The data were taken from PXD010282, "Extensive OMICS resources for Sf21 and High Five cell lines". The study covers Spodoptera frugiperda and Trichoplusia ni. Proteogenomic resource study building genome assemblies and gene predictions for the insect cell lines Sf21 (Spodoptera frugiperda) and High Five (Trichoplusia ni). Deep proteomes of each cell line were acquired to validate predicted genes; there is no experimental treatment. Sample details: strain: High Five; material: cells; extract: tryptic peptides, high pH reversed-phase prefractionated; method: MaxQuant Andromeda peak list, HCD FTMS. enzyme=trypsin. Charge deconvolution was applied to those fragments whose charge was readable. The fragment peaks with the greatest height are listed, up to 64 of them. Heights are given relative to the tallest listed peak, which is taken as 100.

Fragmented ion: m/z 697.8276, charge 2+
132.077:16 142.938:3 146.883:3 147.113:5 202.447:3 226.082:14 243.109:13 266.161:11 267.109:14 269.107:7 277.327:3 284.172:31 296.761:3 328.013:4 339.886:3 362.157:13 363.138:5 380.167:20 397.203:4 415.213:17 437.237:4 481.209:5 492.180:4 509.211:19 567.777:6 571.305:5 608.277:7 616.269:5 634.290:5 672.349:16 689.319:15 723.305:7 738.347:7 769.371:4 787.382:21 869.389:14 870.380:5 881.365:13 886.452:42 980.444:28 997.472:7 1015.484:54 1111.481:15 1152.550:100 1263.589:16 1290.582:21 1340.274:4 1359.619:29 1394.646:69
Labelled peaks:
147.113: y1
284.172: y2
415.213: y3
571.305: y5
672.349: y6
787.382: y7
886.452: y8
1015.484: y9
1152.550: y10
243.109: b2
380.167: b3
509.211: b4
608.277: b5
723.305: b6
362.157: b6++
881.365: b8
980.444: b9
1111.481: b10
266.161: y2-H2O
397.203: y3-H2O
769.371: y7-H2O
997.472: y9-H2O
567.777: y10-H2O++
1263.589: y11-NH3
226.082: b2-NH3
363.138: b3-NH3
492.180: b4-NH3
616.269: b11-NH3++
689.319: precursor-NH3++
1394.646: precursor
267.109: internal HE
269.107: internal MH
Proposed sequence: NQHEVDTGVMHK (prob. 99%)
PTMs: none
Chemical formula: C57H91N19O20S
Monoisotopic mass: 1393.6408 Da
Matched intensity: 82%
From protein: Shootin-1-like (LOC113494772, A0A7E5VL72)
Location: 141-152
Protein's organism: Trichoplusia ni